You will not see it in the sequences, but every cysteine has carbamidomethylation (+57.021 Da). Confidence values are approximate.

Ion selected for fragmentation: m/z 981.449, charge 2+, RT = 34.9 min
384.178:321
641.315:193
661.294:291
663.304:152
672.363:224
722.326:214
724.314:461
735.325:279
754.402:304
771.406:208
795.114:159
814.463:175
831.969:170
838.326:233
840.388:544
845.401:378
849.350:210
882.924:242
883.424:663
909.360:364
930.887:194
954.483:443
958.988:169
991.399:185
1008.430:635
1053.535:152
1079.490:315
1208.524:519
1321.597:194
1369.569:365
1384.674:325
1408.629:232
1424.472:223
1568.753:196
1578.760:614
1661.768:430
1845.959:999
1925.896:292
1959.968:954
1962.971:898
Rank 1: YNSAQNCAVAELSGITTY - good, 90%
Mods: only the fixed ones | Molecular formula: C83H128N22O31S | Theoretical neutral mass: 1960.8837 Da | Intensity explained: 34%
Ions assigned:
1008.430  b9
1578.760  b15
1208.524  b11
954.483  y9
1661.768  b16-18
909.360  b8
384.178  y3
754.402  y7
838.326  b7
1408.629  b13
1321.597  b12
641.315  y6
991.399  b9-17
1053.535  y10

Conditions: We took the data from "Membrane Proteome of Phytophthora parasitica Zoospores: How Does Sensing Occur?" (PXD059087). Organism of origin: Phytophthora nicotianae. Conditions of this sample: material: zoospore flagella membrane fraction; time: zoospore stage; medium: V8 liquid medium, then 2% water agar for 7 days, zoospores released in water; extract: membrane-enriched (Mem-PER), SDS-PAGE gel band in-gel tryptic digest. Proteins were cut into peptides with trypsin. Acquisition was done on timsTOF Pro.